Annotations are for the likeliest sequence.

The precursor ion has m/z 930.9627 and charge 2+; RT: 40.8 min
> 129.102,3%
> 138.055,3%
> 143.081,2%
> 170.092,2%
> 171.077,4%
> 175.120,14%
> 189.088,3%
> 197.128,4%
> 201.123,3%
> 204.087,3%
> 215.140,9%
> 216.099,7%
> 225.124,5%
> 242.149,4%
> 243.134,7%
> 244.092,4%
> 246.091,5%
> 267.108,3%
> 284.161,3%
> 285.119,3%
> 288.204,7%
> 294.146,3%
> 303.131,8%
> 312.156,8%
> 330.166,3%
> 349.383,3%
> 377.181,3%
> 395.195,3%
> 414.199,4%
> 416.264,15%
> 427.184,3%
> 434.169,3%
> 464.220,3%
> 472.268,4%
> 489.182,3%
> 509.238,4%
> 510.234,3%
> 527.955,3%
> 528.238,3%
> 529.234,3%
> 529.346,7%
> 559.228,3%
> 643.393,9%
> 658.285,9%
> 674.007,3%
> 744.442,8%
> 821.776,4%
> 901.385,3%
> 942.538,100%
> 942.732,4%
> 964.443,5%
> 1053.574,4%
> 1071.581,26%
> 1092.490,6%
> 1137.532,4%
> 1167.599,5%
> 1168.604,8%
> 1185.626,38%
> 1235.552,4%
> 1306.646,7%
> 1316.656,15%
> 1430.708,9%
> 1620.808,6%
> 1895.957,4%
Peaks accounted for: 942.54: y8; 1185.63: y10; 1071.58: y9; 1316.66: y11; 416.26: y3; 175.12: y1; 643.39: y5; 658.29: b6-H2O; 215.14: a2; 1430.71: y12; 312.16: b3-H2O; 1168.60: y10-NH3; 303.13: internal STN; 744.44: y6; 529.35: y4; 288.20: y2; 216.10: internal TN; 243.13: b2; 246.09: internal NM; 225.12: b2-H2O; 414.20: internal PTTN; 244.09: internal NE; 1053.57: y9-H2O; 171.08: internal ST-H2O; 242.15: internal IQ; 528.24: b5-NH3; 434.17: internal STNM; 901.39: b8-H2O; 285.12: internal STN-H2O; 201.12: internal LS; 330.17: b3; 189.09: internal ST
Call: ELSTNMNEPTTNIQIR
Probability correct: 0.99
PTMs: none | Elemental formula: C76H129N23O29S | Precursor error: +3.3 ppm | Bonds covered: 13 of 15 | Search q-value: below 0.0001 | Order not fixed by the main ion series: E1-L2, P9-T10

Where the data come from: Proteins were cut into peptides with trypsin. These are HCD spectra.